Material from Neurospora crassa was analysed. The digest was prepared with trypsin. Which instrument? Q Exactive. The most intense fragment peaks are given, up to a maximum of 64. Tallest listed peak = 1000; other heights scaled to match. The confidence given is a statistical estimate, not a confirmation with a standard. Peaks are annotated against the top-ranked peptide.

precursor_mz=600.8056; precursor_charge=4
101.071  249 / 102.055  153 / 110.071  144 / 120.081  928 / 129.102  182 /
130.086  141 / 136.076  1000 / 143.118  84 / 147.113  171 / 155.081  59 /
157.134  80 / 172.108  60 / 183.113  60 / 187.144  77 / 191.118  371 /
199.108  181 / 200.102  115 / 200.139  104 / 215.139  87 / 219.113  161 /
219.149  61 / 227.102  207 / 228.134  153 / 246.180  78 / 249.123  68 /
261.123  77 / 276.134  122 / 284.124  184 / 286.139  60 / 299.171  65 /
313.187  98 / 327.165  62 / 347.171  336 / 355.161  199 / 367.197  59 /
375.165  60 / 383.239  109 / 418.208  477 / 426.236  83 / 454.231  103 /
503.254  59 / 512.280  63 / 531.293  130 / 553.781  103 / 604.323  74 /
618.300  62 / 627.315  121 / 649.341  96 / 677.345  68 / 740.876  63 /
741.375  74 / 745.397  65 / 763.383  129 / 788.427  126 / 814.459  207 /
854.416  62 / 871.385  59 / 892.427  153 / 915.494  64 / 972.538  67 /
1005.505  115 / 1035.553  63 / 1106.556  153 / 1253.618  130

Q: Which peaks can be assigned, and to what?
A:
147.113 → y1 +K
246.180 → y2 +V
383.239 → y3 +H
512.280 → y4 +E
649.341 → y5 +H
763.383 → y6 +N
892.427 → y7 +E
1005.505 → y8 +L
503.254 → y8++
1106.556 → y9 +T
553.781 → y9++
1253.618 → y10 +F
627.315 → y10++
740.876 → y13++ +GAV
219.113 → b2 +AF
347.171 → b3 +Q
418.208 → b4 +A
531.293 → b5 +I
129.102 → y1-H2O
130.086 → y1-NH3
191.118 → a2
172.108 → QA-CO internal
187.144 → TL-CO internal
199.108 → PE-CO internal
200.102 → QA internal
215.139 → TL internal
227.102 → PE internal
228.134 → GAV internal
249.123 → FT internal
261.123 → YP internal
276.134 → FQ internal
284.124 → PEG internal
313.187 → QAI internal
355.161 → PEGA internal
454.231 → PEGAV internal
101.071 → imm Q
102.055 → imm E
110.071 → imm H
120.081 → imm F
136.076 → imm Y
741.375 → y13++ M+1

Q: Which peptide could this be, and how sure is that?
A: AFQAIYPEGAVFTLENHEHVK
How sure: 0.99

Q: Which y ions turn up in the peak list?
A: y1, y2, y3, y4, y5, y6, y7, y8, y9, y10 and y13.

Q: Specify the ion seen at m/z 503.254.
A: The peak at m/z 503.254 is y8++: the last 8 residues (LENHEHVK), charge 2+.